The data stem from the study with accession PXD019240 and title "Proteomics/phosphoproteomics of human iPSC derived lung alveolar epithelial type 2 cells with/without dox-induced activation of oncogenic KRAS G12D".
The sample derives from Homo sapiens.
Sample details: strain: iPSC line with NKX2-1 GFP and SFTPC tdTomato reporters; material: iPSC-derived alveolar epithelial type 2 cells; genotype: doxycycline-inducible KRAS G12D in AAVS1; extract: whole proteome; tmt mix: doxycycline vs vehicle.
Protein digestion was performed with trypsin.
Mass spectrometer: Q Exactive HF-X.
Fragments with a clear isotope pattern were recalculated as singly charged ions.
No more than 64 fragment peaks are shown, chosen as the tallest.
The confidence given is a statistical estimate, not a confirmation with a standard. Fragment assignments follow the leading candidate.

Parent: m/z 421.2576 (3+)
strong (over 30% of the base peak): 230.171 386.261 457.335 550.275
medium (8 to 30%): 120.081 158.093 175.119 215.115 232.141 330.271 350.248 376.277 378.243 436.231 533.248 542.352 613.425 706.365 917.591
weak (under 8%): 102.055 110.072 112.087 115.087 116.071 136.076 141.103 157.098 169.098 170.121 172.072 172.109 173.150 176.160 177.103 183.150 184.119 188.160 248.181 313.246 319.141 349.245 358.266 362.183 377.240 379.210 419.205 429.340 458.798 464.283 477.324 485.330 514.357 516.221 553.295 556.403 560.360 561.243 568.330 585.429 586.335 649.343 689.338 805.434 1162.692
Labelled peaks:
  175.119 y(1)
  232.141 y(2)
  379.210 y(3)
  436.231 y(4)
  550.275 y(5)
  649.343 y(6)
  706.365 y(7)
  805.434 y(8)
  1162.692 y(9)
  457.335 b(2)
  556.403 b(3)
  613.425 b(4)
  158.093 y(1)-NH3
  215.115 y(2)-NH3
  362.183 y(3)-NH3
  419.205 y(4)-NH3
  533.248 y(5)-NH3
  689.338 y(7)-NH3
  429.340 a(2)
  585.429 a(4)
  319.141 NGF internal
  514.357 K[TMT6plex]VG internal
  112.087 imm R-NH3
  120.081 imm F
  230.171 tag ion
Best hit: VK[TMT6plex]VGVNGFGR [99%]
Mods: a TMT 6/10/11-plex tag on K2; Formula: C54[13C]4H97N16[15N]O14; Mass error: +0.3 ppm; Share of listed intensity explained: 55%; Backbone bonds with an ion: 9 of 9; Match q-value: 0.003; Neutral mass: 1260.751 Da; Order not fixed by the main ion series: none